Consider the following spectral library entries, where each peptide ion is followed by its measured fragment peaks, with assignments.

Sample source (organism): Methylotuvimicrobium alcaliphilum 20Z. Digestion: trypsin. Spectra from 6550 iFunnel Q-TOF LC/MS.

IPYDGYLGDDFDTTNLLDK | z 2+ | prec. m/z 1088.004
70.065, 0.63 = Imm-P
72.079, 0.37
86.095, 0.69 = Imm-L/I
129.102, 0.22 = y1-H2O
141.064, 0.14
145.061, 0.13
147.110, 0.29 = y1
183.148, 0.19 = a2
202.078, 0.15
211.144, 0.15 = b2
246.142, 0.14
262.144, 0.15 = y2
263.142, 0.30
386.174, 0.13
448.259, 0.13
455.261, 0.14
489.232, 0.23 = b4
513.314, 0.25
593.264, 0.16
596.237, 0.17 = int. PYDGY
697.313, 0.14
709.316, 0.67 = b6
753.298, 0.13
778.341, 0.14
795.417, 0.15
822.409, 0.28 = b7
849.352, 0.14
879.434, 0.17 = b8
893.114, 0.20
958.493, 0.23
959.376, 0.14
975.729, 0.13
982.941, 0.16 = y17^2+
998.610, 0.20
998.920, 0.21
1027.450, 0.19
1030.453, 0.14
1031.480, 0.69 = y18^2+
1031.964, 0.52
1035.688, 0.28
1036.465, 0.14
1039.488, 0.23
1057.819, 0.16
1064.018, 0.21
1066.400, 0.15
1079.511, 0.24 = p-NH3^2+
1081.859, 0.23
1090.164, 0.26
1090.495, 1.00
1090.970, 0.40
1091.427, 0.34
1093.819, 0.16
1105.398, 0.16
1109.464, 0.27 = b10
1194.560, 0.15
1218.514, 0.14
1256.522, 0.13 = b11
1267.670, 0.16
1271.627, 0.17
1296.608, 0.13 = y11
1302.645, 0.14
1353.614, 0.42 = y12
1466.708, 0.19 = y13
1469.788, 0.15
Match probability: 99%

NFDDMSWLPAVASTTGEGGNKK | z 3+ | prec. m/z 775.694
72.080, 0.13 = Imm-V
86.096, 0.43 = Imm-L/I
87.055, 0.10 = a1
88.039, 0.27 = Imm-D
112.896, 0.08
136.074, 0.19
147.111, 0.08 = y1
159.092, 0.17 = Imm-W
168.064, 0.08
187.087, 0.10
203.104, 0.13 = int. TT
213.162, 0.09
215.102, 0.09
217.096, 0.26
229.118, 0.09
234.123, 1.00 = a2
246.095, 0.09
262.117, 0.53 = b2
328.141, 0.08
356.144, 0.08
377.143, 0.09 = b3
378.127, 0.16 = int. FDD
431.201, 0.11
459.201, 0.10
474.184, 0.08
492.170, 0.15 = b4
501.241, 0.08
547.210, 0.12
563.279, 0.08
613.267, 0.08
617.209, 0.08
624.312, 0.11
645.290, 0.23
646.278, 0.11
658.844, 0.13 = y14^2+
659.349, 0.13 = y14^2+ isotope
668.316, 0.08
676.619, 0.09
689.357, 0.10 = y7
710.261, 0.19
715.388, 0.19 = y15^2+
715.882, 0.20
721.711, 0.08
736.834, 0.08
740.334, 0.10
742.043, 0.09
745.090, 0.08
770.032, 0.11 = p-NH3^3+
777.371, 0.60
778.673, 0.15
808.433, 0.17 = y16^2+
808.925, 0.16
851.943, 0.28 = y17^2+
852.445, 0.37 = y17^2+ isotope
852.936, 0.15
891.451, 0.11 = y9
917.464, 0.10 = y18^2+
975.471, 0.09
1022.982, 0.08
1032.490, 0.27 = y20^2+
1038.479, 0.10
1049.518, 0.13 = y11
1112.031, 0.08
1316.682, 0.18 = y14
Match probability: 99%

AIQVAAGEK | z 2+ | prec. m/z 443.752
72.080, 0.06 = Imm-V
84.080, 0.02 = Imm-K-NH3
86.096, 0.08 = Imm-L/I
101.070, 0.09 = Imm-Q
102.054, 0.01 = Imm-E
120.079, 0.04
129.103, 0.01 = y1-H2O
130.085, 0.01 = y1-NH3
147.102, 0.11
157.133, 0.18 = a2
172.107, 0.01
185.129, 0.14 = b2
199.178, 0.03
200.103, 0.04 = int. AAG
218.113, 0.03
219.133, 0.04
227.175, 0.02
228.152, 0.04
246.179, 0.02
247.143, 0.01
258.111, 0.02
260.189, 0.04
272.177, 0.03
299.170, 0.01 = int. QVA
300.178, 0.07
313.188, 0.07 = b3
327.165, 0.04
342.686, 0.05 = y7-H2O^2+
343.180, 0.02 = y7-NH3^2+
347.174, 0.03
351.691, 0.04 = y7^2+
357.193, 0.01
375.203, 0.11
403.549, 0.03
404.216, 0.02 = y4
409.552, 0.01
418.245, 0.02
418.586, 0.01
428.241, 0.02
435.732, 0.01
439.997, 0.01
446.280, 1.00
475.249, 0.05 = y5
482.231, 0.01
483.288, 0.01 = b5
574.318, 0.07 = y6
685.352, 0.04 = y7-NH3
702.379, 0.13 = y7
Match probability: 99%

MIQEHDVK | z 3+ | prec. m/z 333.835
72.081, 0.43 = Imm-V
74.059, 0.19 = y1^2+
84.080, 0.12 = Imm-K-NH3
86.096, 0.55 = Imm-L/I
88.041, 0.07
101.070, 0.08 = Imm-Q
104.052, 0.95 = Imm-M
107.050, 0.05
112.085, 0.05
120.081, 0.08
129.096, 0.43
130.092, 0.21
136.076, 0.06
147.113, 0.32 = y1
148.114, 0.07
159.088, 0.20
172.114, 0.07
179.047, 0.05
203.131, 0.05
217.136, 0.79 = a2
228.176, 0.13
235.144, 0.08
242.147, 0.07 = int. IQ
245.129, 0.18 = b2
246.178, 1.00 = y2
253.093, 0.13 = int. HD
263.137, 0.10
272.170, 0.06
274.185, 0.07
280.139, 0.08
296.149, 0.05
310.640, 0.08
317.834, 0.88
324.154, 0.09
325.205, 0.05
328.205, 0.07
329.021, 0.13
330.524, 0.08
336.207, 0.71
336.714, 0.18
337.187, 0.09
353.660, 0.09
360.665, 0.08
361.203, 0.05 = y3
369.184, 0.23 = y6-H2O^2+
369.680, 0.40 = y6-NH3^2+
377.665, 0.07 = b6^2+
378.189, 0.40 = y6^2+
383.686, 0.10
403.693, 0.08
406.212, 0.09
434.728, 0.91 = y7^2+
439.719, 0.07
475.285, 0.09
493.163, 0.09
509.247, 0.07
510.194, 0.09 = int. QEHD
521.276, 0.05
569.274, 0.20
596.345, 0.09
623.280, 0.11
627.305, 0.14 = y5
755.361, 0.08 = y6
765.350, 0.05
Match probability: 98%